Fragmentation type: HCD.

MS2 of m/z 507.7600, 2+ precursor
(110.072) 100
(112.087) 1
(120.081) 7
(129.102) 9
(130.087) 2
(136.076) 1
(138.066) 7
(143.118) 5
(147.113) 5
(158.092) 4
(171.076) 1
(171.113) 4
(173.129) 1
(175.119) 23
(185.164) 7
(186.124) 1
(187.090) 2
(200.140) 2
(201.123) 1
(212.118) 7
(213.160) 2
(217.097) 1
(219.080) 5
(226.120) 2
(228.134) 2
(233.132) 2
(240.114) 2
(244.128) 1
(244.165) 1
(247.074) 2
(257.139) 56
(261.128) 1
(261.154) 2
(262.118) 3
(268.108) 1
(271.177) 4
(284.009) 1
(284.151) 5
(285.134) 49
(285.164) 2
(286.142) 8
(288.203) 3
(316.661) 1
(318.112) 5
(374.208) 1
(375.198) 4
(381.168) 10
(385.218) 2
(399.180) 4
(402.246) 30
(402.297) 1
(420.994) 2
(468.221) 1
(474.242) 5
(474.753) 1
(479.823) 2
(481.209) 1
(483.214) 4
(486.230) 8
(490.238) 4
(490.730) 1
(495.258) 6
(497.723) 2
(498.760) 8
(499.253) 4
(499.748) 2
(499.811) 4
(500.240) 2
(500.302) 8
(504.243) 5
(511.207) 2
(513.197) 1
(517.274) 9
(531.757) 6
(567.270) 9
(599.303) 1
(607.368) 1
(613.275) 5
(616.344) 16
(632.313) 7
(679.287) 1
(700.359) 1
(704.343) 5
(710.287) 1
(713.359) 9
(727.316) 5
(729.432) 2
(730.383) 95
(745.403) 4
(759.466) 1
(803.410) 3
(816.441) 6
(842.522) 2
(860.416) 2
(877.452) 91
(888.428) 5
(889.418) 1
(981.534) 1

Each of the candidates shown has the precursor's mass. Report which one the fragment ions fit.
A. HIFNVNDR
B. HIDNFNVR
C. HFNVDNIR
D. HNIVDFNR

Final answer: C, HFNVDNIR. Matching the b and y ions to the spectrum gives 2 for A, 2 for B, 11 for C and 2 for D.

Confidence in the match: very high, 99%
Peaks accounted for:
110.072 imm H
112.087 imm R-NH3
120.081 imm F
158.092 y1-NH3
175.119 y1
200.140 internal NI-CO
228.134 internal NI
257.139 a2
262.118 internal FN
271.177 y2-NH3
285.134 b2
288.203 y2
381.168 b3-H2O
385.218 y3-NH3
399.180 b3
402.246 y3
498.760 precursor-H2O++
500.240 y4-NH3
517.274 y4
613.275 b5
616.344 y5
710.287 b6-NH3
713.359 y6-NH3
727.316 b6
730.383 y6
860.416 y7-NH3
877.452 y7